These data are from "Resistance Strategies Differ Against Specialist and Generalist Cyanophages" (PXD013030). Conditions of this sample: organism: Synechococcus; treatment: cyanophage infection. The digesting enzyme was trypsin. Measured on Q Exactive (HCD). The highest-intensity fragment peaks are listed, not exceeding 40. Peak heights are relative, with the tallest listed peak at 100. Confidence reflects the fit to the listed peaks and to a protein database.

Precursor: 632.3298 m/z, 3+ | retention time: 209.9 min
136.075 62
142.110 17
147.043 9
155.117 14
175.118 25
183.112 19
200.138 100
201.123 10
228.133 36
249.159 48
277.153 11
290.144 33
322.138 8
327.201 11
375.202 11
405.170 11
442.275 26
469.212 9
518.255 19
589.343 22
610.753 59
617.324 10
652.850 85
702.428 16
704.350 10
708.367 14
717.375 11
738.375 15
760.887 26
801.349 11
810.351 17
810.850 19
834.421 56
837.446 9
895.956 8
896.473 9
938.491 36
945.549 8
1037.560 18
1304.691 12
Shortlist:
* NLFSEPFDDKLFPVAR (prob. 0.99)
Molecular formula: C89H131N21O25
Theoretical neutral mass: 1893.9625 Da
Mass error: +2.7 ppm
Matched intensity: 47%
Bonds covered: 9 of 15
Observed mass: 1893.968 Da
Residues the ladder does not order: N1-L2, P6-D8, D9-K10, P13-A15
Marked peaks: 175.118 y1 | 200.138 a2 | 228.133 b2 | 375.202 b3 | 442.275 y4 | 589.343 y5 | 652.850 y11²⁺ | 702.428 y6 | 708.367 y12-H2O²⁺ | 717.375 y12²⁺ | 760.887 y13²⁺ | 834.421 y14²⁺ | 945.549 y8 | 1304.691 y11